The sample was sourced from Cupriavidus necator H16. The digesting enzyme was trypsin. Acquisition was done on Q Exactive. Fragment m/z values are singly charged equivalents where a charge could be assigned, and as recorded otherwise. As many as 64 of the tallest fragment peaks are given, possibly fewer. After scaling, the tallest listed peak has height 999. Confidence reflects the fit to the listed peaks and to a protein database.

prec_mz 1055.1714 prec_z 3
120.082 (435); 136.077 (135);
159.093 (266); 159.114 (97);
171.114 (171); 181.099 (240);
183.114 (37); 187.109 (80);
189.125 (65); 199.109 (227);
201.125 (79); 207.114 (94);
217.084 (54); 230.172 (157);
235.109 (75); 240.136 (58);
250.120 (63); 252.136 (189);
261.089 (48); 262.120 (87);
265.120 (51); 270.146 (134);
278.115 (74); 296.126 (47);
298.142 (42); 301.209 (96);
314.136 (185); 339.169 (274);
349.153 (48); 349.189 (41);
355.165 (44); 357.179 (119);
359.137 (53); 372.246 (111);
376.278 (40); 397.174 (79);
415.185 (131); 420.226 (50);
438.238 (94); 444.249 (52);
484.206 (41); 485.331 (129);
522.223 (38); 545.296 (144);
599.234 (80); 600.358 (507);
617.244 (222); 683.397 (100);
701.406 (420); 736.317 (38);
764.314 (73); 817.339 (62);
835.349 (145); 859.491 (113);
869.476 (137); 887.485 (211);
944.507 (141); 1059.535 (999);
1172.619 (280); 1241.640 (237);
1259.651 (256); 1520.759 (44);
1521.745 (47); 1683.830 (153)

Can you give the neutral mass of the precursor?
The expression (m/z − 1.00728) × 3 evaluates to 3162.492 Da.

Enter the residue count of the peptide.
The peptide has 28 residues.

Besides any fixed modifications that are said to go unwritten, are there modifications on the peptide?
Yes, it has a TMT 6/10/11-plex tag on the N-terminus.

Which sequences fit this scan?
{"(tmt)-AALDTWGDISFNYTPTDTSDFAPTASVA": "99%"}

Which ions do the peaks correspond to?
120.082: immonium F
136.077: immonium Y
159.093: immonium W
159.114: internal SV-CO
171.114: y2-H2O+
181.099: internal TP-H2O
183.114: internal IS-H2O
187.109: internal SV
189.125: y2+
199.109: internal TP
201.125: internal IS
207.114: internal SF-CO
217.084: internal DT
230.172: whole tag
235.109: internal SF
250.120: internal NY-CO
252.136: internal APT-H2O
262.120: internal FN
265.120: internal YT
270.146: internal APT
278.115: internal NY
296.126: internal PTD-H2O
301.209: b1+
314.136: internal PTD
349.153: internal SFN
357.179: internal PTAS
359.137: internal WGD
372.246: b2+
415.185: internal TPTD
485.331: b3+
545.296: y6+
600.358: b4+
617.244: internal PTDTSD
683.397: b5-H2O+
701.406: b5+
859.491: a6+
869.476: b6-H2O+
887.485: b6+
944.507: b7+
1059.535: b8+
1172.619: b9+
1241.640: b10-H2O+
1259.651: b10+
1520.759: b12+
1683.830: b13+

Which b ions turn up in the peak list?
b1, b2, b3, b4, b5, b6, b7, b8, b9, b10, b12 and b13.

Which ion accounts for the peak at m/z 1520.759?
m/z 1520.759 is identified as b12+, representing the first 12 residues (AALDTWGDISFN), charge 1+.